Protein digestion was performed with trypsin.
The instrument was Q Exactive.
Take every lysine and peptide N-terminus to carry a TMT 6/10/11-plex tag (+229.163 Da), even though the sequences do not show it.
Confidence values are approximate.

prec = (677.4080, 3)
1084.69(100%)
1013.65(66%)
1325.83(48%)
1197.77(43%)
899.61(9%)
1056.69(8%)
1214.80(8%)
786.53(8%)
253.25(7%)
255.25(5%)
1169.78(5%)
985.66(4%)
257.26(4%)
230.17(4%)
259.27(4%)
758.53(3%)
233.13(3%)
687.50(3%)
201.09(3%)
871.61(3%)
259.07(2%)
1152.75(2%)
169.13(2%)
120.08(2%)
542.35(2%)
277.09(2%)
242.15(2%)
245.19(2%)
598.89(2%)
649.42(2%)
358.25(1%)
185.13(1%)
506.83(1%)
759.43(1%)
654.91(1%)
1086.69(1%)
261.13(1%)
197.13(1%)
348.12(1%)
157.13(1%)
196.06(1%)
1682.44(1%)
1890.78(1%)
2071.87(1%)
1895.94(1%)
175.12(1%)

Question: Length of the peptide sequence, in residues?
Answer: 15 amino acid residues.

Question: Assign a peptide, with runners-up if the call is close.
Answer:
* KGAALNAIQIAEM(+15.99)LL - very high, 99%

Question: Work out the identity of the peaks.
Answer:
internal-AL-CO	157.13
internal-AL	185.13
internal-AE	201.09
tag ion	230.17
internal-M(+15.99)L-CO	233.13
internal-IQ	242.15
y2	245.19
internal-EM(+15.99)-H2O	259.07
internal-M(+15.99)L	261.13
internal-EM(+15.99)	277.09
internal-AEM(+15.99)	348.12
b3^2+	358.25
b9-NH3^2+	654.91
a3	687.50
a4	758.53
b4	786.53
a5	871.61
b5	899.61
a6	985.66
b6	1013.65
a7	1056.69
b7	1084.69
a8	1169.78
b8	1197.77
b9	1325.83

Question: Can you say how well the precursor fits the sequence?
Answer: The calculated m/z is 677.4077, so the error is +0.5 ppm.

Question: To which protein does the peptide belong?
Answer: aspartate-semialdehyde dehydrogenase (KIW84_070154, A0A9D4VFF3, Pisum sativum), residues 363 to 377.

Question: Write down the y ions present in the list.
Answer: y2.

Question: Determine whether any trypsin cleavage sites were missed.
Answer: After K1; 1 in total.